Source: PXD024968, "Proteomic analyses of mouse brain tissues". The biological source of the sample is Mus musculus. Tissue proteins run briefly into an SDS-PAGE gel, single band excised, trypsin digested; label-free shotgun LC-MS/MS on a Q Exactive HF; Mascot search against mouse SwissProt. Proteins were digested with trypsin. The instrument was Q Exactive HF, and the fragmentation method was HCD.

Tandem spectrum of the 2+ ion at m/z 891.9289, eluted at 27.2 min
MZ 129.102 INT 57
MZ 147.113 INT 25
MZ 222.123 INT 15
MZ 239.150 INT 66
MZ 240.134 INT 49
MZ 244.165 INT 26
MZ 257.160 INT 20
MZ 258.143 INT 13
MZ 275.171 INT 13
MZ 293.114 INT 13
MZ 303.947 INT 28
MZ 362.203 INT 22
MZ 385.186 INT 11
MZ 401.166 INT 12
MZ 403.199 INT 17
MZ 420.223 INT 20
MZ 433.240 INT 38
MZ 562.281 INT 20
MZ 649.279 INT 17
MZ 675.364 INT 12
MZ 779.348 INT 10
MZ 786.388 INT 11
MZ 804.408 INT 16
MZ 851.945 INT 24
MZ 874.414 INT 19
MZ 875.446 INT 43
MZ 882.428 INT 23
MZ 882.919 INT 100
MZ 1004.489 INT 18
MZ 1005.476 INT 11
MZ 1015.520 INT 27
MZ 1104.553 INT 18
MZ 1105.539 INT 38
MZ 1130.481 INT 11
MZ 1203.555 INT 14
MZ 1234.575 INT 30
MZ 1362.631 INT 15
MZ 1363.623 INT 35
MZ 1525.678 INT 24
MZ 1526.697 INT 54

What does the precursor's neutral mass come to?
Multiplying (m/z − 1.00728) by 2 gives a neutral mass of 1781.843 Da.

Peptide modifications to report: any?
Yes; deamidation on Q7.

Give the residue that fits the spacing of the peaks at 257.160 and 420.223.
The residue matching the gap of 163.063 is tyrosine (Y), residue mass 163.063.

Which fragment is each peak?
129.102: y1-H2O | 147.113: y1 | 239.150: b2-H2O | 240.134: b2-NH3 | 257.160: b2 | 258.143: y2-NH3 | 275.171: y2 | 293.114: internal YE | 362.203: y3 | 403.199: b3-NH3 | 420.223: b3 | 433.240: y4 | 562.281: y5 | 675.364: y6 | 779.348: b6 | 786.388: y7-H2O | 804.408: y7 | 875.446: y8 | 882.919: p-H2O 2+ | 1004.489: y9 | 1105.539: y10 | 1203.555: b10-H2O | 1234.575: y11 | 1363.623: y12 | 1526.697: y13

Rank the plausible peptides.
1. QKYEETQ(deam)AELEASQK (high)
2. QKYEETQAELEASQK isolated at M+1 (very low)
A deamidated peptide is hard to tell from a heavier isotope of the unmodified one.